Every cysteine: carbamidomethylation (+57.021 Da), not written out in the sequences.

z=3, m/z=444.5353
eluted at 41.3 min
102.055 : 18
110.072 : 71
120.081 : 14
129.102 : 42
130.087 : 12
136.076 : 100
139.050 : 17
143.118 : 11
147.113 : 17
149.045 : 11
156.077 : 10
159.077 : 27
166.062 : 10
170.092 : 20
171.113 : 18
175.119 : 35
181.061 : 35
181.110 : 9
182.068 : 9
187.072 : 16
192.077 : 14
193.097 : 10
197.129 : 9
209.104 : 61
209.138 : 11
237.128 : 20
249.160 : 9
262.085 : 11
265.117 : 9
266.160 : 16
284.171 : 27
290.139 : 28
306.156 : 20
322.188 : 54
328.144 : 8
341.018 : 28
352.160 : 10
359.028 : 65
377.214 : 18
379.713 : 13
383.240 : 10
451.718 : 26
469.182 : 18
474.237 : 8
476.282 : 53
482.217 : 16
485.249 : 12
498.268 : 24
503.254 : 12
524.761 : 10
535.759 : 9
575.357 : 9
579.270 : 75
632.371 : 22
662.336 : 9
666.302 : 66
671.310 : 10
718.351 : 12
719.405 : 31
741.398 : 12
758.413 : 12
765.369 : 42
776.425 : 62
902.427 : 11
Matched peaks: 175.119 is y1 +R, 322.188 is y2 +F, 482.217 is y3 +C, 579.270 is y4 +P, 290.139 is y4++, 765.369 is y6 +VS, 902.427 is y7 +H, 451.718 is y7++, 535.759 is y9++ +PA, 262.085 is b2 +NM(+15.99), 666.302 is b6, 306.156 is int PAH, 110.072 is immonium H, 120.081 is immonium F
Interpretation: NM(+15.99)PAHVSPCFR
Estimated confidence: confident, 99%
Elemental formula: C56H86N18O16S2
Backbone bonds with an ion: 8 of 10
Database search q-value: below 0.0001
Protein match: Small ribosomal subunit protein uS17 (DPMN_011404, A0A9D4S2G2)
Further peaks fit a co-eluting peptide: AHLYEGYDVHK, 3+, precursor 444.55. Ions: 147.113 is y1, 209.104 is b2, 284.171 is y2, 383.240 is y3, 485.249 is b4, 498.268 is y4, 671.310 is b6, 718.351 is y6

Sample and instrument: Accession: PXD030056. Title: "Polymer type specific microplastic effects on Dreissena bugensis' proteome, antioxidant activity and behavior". Origin (species): Dreissena rostriformis bugensis. Experimental condition: material: digestive gland. The peptides come from proteins digested with trypsin. Instrument for these spectra: Q Exactive HF-X.